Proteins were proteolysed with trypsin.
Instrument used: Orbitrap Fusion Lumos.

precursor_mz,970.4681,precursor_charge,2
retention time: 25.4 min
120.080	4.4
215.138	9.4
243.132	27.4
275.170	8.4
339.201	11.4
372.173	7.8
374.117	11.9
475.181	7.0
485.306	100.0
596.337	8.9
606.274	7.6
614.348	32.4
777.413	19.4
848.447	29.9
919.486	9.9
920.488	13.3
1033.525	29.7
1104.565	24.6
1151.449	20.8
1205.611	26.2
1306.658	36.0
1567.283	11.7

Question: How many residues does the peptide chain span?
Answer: Peptide length = 17 residues.

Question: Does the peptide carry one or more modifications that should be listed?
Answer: No, there is none to report.

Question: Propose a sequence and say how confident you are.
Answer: IEEDFTTANAAYEPLQK
ID confidence: 99%

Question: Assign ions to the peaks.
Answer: [(485.31, "y4"), (1306.66, "y12"), (614.35, "y5"), (848.45, "y7"), (1033.53, "y9"), (243.13, "b2"), (1205.61, "y11"), (1104.57, "y10"), (777.41, "y6"), (374.12, "internal EED"), (339.20, "internal PLQ"), (919.49, "y8"), (215.14, "a2"), (596.34, "y5-H2O"), (275.17, "y2"), (372.17, "b3"), (120.08, "F immonium")]

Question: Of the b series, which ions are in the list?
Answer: b2 and b3.

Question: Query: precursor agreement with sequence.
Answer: theoretical_mz=970.4678; error=+0.3 ppm.

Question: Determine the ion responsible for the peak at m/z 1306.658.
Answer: The peak at m/z 1306.658 is y12: the last 12 residues (TTANAAYEPLQK), charge 1+.

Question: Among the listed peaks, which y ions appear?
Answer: y2, y4, y5, y6, y7, y8, y9, y10, y11 and y12.